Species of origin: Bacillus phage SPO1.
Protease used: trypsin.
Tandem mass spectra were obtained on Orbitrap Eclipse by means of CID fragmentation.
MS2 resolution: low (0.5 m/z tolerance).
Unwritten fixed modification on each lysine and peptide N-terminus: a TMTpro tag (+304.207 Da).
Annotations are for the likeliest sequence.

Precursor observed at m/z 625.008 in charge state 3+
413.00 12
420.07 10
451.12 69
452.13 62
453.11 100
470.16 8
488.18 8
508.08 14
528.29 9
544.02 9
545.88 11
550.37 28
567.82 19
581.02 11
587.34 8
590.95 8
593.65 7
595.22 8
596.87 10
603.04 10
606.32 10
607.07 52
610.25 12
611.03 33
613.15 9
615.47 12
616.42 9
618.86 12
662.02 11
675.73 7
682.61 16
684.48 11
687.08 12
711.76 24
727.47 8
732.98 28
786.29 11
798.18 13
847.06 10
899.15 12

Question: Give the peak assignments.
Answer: 687.08 is y5, 786.29 is y6 +V, 899.15 is y7 +L, 453.11 is y11+++, 727.47 is y12++ +P, 420.07 is b1 +D, 732.98 is b4 +PTD, 544.02 is b7++ +LQL, 593.65 is b8++ +V

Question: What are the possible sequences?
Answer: DPTDLQLVHDIFR
Certainty: 95%

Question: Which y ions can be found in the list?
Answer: y5, y6, y7, y11 and y12.

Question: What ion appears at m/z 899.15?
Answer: Peak at m/z 899.15, assigned y7: the last 7 residues (LVHDIFR), charge 1+.

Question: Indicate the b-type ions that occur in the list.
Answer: b1, b4, b7 and b8.

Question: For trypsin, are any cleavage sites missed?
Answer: Missed cleavages: none.